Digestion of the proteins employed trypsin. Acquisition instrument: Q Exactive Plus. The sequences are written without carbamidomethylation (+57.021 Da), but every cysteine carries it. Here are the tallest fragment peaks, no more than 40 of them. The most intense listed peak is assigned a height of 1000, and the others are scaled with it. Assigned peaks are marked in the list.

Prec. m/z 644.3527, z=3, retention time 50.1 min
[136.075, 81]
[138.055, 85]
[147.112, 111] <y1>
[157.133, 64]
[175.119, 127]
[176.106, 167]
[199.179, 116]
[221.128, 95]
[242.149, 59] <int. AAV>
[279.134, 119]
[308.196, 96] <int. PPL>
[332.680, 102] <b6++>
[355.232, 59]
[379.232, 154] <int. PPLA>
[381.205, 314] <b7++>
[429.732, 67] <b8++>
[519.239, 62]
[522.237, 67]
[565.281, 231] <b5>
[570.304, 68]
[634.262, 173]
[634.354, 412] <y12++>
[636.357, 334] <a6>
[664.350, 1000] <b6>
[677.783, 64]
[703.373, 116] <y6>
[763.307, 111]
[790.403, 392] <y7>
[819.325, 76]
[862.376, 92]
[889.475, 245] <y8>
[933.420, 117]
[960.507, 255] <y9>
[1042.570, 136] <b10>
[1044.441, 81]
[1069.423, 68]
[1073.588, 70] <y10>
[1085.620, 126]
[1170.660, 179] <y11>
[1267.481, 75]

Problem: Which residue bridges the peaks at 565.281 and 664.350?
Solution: Observed 99.069, residue mass 99.068, matched to valine (V).

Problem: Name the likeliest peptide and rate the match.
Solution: RHEAAVPPLAVSSSRPEK
Match confidence: 99%

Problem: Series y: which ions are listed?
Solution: y1, y6, y7, y8, y9, y10, y11 and y12.

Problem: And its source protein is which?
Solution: Zinc finger CCCH domain-containing protein 14 (Zc3h14, Q8BJ05), residues 109 to 126.

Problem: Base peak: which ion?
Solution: The ion b6 accounts for m/z 664.350: the first 6 residues (RHEAAV), charge 1+.

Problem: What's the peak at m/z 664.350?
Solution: m/z 664.350 is labelled b6, which refers to the first 6 residues (RHEAAV), charge 1+.